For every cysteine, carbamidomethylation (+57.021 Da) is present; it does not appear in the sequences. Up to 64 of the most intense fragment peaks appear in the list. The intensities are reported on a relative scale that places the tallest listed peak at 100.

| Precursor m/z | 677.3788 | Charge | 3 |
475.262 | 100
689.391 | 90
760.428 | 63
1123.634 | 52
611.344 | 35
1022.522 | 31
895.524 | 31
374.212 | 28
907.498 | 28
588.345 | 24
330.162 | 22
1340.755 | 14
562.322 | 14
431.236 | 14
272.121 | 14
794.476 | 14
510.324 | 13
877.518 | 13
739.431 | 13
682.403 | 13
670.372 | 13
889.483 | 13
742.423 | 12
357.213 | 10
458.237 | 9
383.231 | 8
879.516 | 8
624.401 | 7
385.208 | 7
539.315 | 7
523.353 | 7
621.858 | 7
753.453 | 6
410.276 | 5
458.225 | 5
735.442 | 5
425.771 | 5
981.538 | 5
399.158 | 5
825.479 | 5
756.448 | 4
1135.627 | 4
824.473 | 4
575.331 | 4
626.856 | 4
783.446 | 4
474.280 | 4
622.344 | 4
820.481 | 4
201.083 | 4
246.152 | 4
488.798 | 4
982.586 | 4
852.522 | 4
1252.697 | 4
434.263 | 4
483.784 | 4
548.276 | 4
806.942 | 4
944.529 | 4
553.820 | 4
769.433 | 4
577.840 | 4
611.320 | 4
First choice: AAELKPALTLDFATLTGAAR (confident)
Elemental formula: C91H152N24O28 | Calculated monoisotopic mass: 2029.1208 Da | Mass error: -3.1 ppm | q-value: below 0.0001 | Protein match: Leucyl aminopeptidase (CCNA_03032, A0A0H3CDR6) | Location: 328-347 | Precursor neutral mass: 2029.115 Da
Assignments: 246.152 (y2), 272.121 (b3), 357.213 (a4), 374.212 (y4), 383.231 (internal PALT), 385.208 (b4), 410.276 (internal LKPA), 458.237 (y5-17), 475.262 (y5), 562.322 (b11(2+)), 588.345 (y6), 626.856 (b12-18(2+)), 689.391 (y7), 742.423 (y8-18), 760.428 (y8), 769.433 (b15-18(2+)), 794.476 (b8), 877.518 (b9-18), 889.483 (y9-18), 895.524 (b9), 907.498 (y9), 944.529 (y18(2+)), 1022.522 (y10), 1123.634 (b11), 1252.697 (b12-18)

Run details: Sampled organism(s): Caulobacter vibrioides NA1000. Sample conditions: strain: NA1000; material: whole cells. Protein digestion was performed with trypsin. Note that the instrument was timsTOF Pro.